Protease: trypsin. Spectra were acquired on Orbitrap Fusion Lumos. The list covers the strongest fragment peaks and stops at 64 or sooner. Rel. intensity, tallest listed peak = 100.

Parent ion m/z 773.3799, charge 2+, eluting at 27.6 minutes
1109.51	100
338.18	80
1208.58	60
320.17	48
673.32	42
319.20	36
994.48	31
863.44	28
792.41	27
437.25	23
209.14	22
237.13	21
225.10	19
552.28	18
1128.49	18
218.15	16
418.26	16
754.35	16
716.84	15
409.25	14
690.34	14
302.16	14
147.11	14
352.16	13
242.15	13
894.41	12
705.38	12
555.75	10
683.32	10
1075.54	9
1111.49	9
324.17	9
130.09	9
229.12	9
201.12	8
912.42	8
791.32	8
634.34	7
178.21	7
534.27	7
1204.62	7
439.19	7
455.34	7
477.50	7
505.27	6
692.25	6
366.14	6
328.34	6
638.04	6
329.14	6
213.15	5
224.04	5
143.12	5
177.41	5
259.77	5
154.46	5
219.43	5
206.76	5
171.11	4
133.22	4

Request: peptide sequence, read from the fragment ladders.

The precursor, m/z 773.3799 with charge state 2+, has neutral mass 1544.745 Da.

y series, reading in from the C-terminus, initial value water plus a proton (19.018):
y1 147.11: +128.09 = K
y2 218.15: +71.04 = A
y3 319.20: +101.05 = T
y4 418.26: +99.06 = V
y6 634.34: +216.08 = possibly D + T, or E + S
y7 705.38: +71.04 = A
y8 792.41: +87.03 = S
y9 863.44: +71.03 = A
y10 994.48: +131.04 = M
y11 1109.51: +115.03 = D
y12 1208.58: +99.07 = V
Spacing between the final y ion and MH+: 337.17 = an unassigned stretch

b fragments, read from the N-terminus, starting with one proton (1.007):
b2 201.12: +200.11 = possibly L/I + S, or T + V
b3 338.18: +137.06 = H
b4 437.25: +99.07 = V
b5 552.28: +115.03 = D
b6 683.32: +131.04 = M
b7 754.35: +71.03 = A
b9 912.42: +158.07 = possibly A + S, or G + T
b11 1128.49: +216.07 = possibly D + T, or E + S

Partial sequence: {200.11}HVDMASA{216.07}VTAK.

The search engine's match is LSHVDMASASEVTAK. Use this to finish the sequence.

- LS: calculated 200.116, observed 200.11
- SE: calculated 216.075, observed 216.07
The whole peptide comes to 1544.750 Da, against 1544.745 measured.

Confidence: 0.99
Interpreted peaks: 130.09 (y1-NH3) | 147.11 (y1) | 201.12 (b2) | 209.14 (HV-CO internal) | 218.15 (y2) | 225.10 (SH internal) | 229.12 (EV internal) | 237.13 (HV internal) | 319.20 (y3) | 320.17 (b3-H2O) | 324.17 (SHV internal) | 338.18 (b3) | 352.16 (HVD internal) | 409.25 (a4) | 418.26 (y4) | 437.25 (b4) | 439.19 (SHVD internal) | 534.27 (b5-H2O) | 552.28 (b5) | 555.75 (b11-H2O 2+) | 634.34 (y6) | 673.32 (y13 2+) | 683.32 (b6) | 705.38 (y7) | 716.84 (y14 2+) | 754.35 (b7) | 792.41 (y8) | 863.44 (y9) | 894.41 (b9-H2O) | 912.42 (b9) | 994.48 (y10) | 1109.51 (y11) | 1128.49 (b11) | 1208.58 (y12)